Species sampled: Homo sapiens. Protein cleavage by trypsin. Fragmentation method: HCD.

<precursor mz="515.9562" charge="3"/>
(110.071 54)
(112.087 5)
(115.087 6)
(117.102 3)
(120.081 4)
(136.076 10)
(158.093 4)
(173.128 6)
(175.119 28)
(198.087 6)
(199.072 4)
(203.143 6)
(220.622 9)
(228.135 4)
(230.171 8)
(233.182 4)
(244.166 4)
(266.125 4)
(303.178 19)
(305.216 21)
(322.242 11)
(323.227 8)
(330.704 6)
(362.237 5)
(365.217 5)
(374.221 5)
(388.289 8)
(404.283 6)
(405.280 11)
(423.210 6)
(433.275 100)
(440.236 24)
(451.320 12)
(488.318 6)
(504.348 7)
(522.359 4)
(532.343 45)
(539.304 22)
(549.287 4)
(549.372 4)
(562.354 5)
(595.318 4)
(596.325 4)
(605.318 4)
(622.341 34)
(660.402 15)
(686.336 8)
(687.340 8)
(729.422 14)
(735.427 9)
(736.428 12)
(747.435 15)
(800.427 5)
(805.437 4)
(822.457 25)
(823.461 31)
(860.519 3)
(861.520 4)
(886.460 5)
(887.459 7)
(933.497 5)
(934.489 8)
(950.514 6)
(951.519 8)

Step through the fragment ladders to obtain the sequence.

The 3+ precursor at m/z 515.9562 corresponds to a neutral mass of 1544.847 Da.

y ladder from the C-terminus, baseline water + proton = 19.018:
y1 175.119: +156.101 = R
y2 303.178: +128.059 = Q
y3 440.236: +137.058 = H
y4 539.304: +99.068 = V
y5 686.336: +147.032 = M(+15.99)
y7 886.460: +200.124 = a gap that could be L/I + S, or T + V
From the last y ion to the intact peptide (MH+): 659.39 = a gap (residues unknown)

Here is the b series, read from the N-terminus and starting from a proton (1.007):
b1 433.275: +432.268 = Q with the terminal +304.21
b2 532.343: +99.068 = V
b3 660.402: +128.059 = Q
b4 747.435: +87.033 = S
b5 860.519: +113.084 = L/I

The spectrum matches (tmtpro)-QVQSLM(ox)VHQR, whose calculated mass is 1544.842 Da. Note that the steps do not separate L from I.

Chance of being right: 99%
What each peak is: 433.275 b1, 110.071 immonium H, 532.343 b2, 622.341 b8 2+, 175.119 y1, 822.457 y7-CH4SO, 440.236 y3, 539.304 y4, 305.216 intact tag, 303.178 y2, 747.435 b4, 660.402 b3, 729.422 b4-H2O, 405.280 a1, 220.622 y3 2+, 735.427 y6-CH4SO, 686.336 y5, 504.348 a2, 950.514 y8-CH4SO, 423.210 y3-NH3, 886.460 y7, 112.087 immonium R-NH3, 158.093 y1-NH3, 266.125 internal-HQ, 228.135 internal-VQ, 860.519 b5